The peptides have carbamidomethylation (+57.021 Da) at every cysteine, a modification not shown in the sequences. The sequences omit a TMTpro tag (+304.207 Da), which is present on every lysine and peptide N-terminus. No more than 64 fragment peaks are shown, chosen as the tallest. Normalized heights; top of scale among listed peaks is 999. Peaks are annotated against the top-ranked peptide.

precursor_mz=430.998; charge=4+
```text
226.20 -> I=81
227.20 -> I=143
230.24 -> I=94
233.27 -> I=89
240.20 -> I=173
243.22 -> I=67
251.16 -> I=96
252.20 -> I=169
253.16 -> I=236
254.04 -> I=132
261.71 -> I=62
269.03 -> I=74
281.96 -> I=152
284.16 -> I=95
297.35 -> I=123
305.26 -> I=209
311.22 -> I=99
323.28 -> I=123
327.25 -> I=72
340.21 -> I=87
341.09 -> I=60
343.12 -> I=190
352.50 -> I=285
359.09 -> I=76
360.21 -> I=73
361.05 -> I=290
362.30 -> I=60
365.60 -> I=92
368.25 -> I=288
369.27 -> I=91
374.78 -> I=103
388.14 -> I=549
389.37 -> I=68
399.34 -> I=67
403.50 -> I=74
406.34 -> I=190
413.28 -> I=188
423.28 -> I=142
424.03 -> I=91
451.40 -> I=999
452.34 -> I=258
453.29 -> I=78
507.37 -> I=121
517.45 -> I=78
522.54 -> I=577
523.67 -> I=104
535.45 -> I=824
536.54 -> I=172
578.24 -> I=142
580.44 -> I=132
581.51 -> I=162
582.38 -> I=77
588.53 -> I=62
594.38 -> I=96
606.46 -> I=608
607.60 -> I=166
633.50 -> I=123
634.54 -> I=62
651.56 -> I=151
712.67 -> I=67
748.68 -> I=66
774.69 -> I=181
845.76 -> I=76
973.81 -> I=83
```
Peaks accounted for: 261.71 (y2^2+), 388.14 (b5^2+), 403.50 (y5^2+), 406.34 (b1), 423.28 (b6^2+), 451.40 (y1), 452.34 (y1 isotope), 507.37 (a2), 517.45 (b2-18), 522.54 (y2), 523.67 (y2 isotope), 535.45 (b2), 536.54 (b2 isotope), 588.53 (b3-18), 606.46 (b3), 607.60 (b3 isotope), 633.50 (y3-18), 651.56 (y3), 748.68 (y4), 774.69 (b5)
Candidates:
1) TEAPAAAGPEAK (99%)
Mods: only the fixed ones; Share of listed intensity explained: 51%; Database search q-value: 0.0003; Protein: Brain acid soluble protein 1 (Basp1, Q91XV3); Organism: Mus musculus; Measured neutral mass: 1719.963 Da

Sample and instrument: The sample is from Mus musculus. Sample conditions: material: cerebellum; tmt mix: wild type and Fmr1 knockout. Protease used: trypsin. Instrument: Orbitrap Eclipse; fragmentation: HCD. Fragment m/z values are accurate only to about 0.5.